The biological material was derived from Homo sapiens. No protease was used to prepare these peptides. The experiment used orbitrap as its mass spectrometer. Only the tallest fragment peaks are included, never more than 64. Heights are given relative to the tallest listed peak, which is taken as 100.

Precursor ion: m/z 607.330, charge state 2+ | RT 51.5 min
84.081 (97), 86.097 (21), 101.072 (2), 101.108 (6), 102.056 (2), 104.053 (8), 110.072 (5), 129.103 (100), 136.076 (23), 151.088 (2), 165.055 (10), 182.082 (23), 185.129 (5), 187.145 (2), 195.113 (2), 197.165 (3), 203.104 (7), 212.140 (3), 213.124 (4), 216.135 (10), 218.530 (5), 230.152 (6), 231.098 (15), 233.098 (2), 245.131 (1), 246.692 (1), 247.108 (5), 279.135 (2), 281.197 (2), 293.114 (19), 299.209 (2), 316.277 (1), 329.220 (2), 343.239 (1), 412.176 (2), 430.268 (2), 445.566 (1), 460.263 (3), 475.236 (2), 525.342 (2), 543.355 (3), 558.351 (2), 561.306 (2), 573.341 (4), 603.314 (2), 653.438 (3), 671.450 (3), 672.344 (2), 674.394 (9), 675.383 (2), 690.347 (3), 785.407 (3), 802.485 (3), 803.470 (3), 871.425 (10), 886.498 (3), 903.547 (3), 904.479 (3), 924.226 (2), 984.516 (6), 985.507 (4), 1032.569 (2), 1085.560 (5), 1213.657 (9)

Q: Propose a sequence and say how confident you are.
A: KTISKLMTEY 99%

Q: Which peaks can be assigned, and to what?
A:
84.081,immonium K-NH3
86.097,immonium L/I
101.108,a1
102.056,immonium E
104.053,immonium M
136.076,immonium Y
182.082,y1
212.140,b2-H2O
213.124,b2-NH3
230.152,b2
293.114,y2-H2O
329.220,internal-ISK
343.239,b3
412.176,y3
430.268,b4
460.263,internal-SKLM
558.351,b5
653.438,b6-H2O
671.450,b6
802.485,b7
871.425,y7
886.498,b8-NH3
903.547,b8
984.516,y8
1032.569,b9
1085.560,y9
1213.657,precursor

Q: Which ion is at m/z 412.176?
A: At m/z 412.176 the ion is y3, which denotes the last 3 residues (TEY), charge 1+.

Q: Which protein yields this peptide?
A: Brefeldin A-inhibited guanine nucleotide-exchange protein 3 (ARFGEF3, Q5TH69), residues 2020 to 2029.

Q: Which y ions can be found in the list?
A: y1, y3, y7, y8 and y9.